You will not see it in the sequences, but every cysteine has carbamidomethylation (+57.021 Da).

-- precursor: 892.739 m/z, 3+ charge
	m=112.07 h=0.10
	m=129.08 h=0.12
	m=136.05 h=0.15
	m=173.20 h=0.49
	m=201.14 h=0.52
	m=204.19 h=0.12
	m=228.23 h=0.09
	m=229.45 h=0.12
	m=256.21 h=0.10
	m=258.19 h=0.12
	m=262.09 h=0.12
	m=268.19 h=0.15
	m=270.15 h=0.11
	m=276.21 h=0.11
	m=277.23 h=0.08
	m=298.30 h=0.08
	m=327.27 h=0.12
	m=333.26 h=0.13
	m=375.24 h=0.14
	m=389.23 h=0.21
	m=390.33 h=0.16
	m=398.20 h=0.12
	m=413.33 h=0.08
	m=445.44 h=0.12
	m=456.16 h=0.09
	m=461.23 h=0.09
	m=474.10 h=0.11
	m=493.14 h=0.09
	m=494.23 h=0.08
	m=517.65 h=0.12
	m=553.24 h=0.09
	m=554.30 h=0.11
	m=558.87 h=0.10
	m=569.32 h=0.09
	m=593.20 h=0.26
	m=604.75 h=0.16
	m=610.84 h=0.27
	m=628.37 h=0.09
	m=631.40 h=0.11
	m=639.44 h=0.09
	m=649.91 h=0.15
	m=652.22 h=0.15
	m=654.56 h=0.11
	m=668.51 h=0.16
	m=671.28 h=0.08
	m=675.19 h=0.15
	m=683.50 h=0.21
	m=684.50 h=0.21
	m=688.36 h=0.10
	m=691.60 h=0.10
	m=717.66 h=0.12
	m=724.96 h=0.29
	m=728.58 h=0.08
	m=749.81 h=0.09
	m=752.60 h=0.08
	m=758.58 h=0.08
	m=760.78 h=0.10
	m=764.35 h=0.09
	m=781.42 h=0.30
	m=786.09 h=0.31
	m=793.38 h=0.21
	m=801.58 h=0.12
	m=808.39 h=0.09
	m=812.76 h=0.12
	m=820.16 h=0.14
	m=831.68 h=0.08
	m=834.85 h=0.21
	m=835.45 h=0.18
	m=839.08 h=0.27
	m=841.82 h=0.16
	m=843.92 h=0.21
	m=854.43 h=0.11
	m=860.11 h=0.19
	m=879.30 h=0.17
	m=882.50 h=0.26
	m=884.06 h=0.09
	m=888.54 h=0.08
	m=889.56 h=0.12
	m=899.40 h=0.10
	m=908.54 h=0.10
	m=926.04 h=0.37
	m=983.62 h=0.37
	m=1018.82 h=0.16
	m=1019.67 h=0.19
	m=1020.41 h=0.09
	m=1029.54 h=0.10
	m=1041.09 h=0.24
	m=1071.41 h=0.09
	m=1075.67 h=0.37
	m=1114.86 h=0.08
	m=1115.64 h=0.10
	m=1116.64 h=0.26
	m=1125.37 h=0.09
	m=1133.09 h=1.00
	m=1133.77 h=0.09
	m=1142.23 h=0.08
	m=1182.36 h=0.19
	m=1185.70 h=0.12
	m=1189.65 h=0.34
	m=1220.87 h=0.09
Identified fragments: a2 173.20, b2 201.14, y2 262.09, y12++ 668.51, b12++ 671.28, y13++ 724.96, y14++ 781.42, y15++ 839.08, y16++ 882.50, y8 889.56, y17++ 926.04, y18++ 983.62, y19++ 1041.09, y20-H3PO4++ 1075.67, y21-H3PO4++ 1133.09, y22-H3PO4++ 1189.65
Top candidate: SLLDS(+79.97)DDSSDLLDFALSASRPESR [0.98]
Modifications: phosphorylation on S5
Theoretical neutral mass: 2675.1963 Da
Bonds covered: 11 of 23
Stretches of unproven order: S1-L2, L3-S5, D13-L16, S17-E22, S23-R24

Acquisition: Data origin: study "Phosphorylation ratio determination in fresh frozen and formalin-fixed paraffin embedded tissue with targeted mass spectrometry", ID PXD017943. The sample under study is from Homo sapiens. Recorded for this sample: material: fresh frozen brain tissue; clinical group: glioblastoma multiforme. Spectrometer: Orbitrap Fusion Lumos. MS2 resolution: low (0.5 m/z tolerance).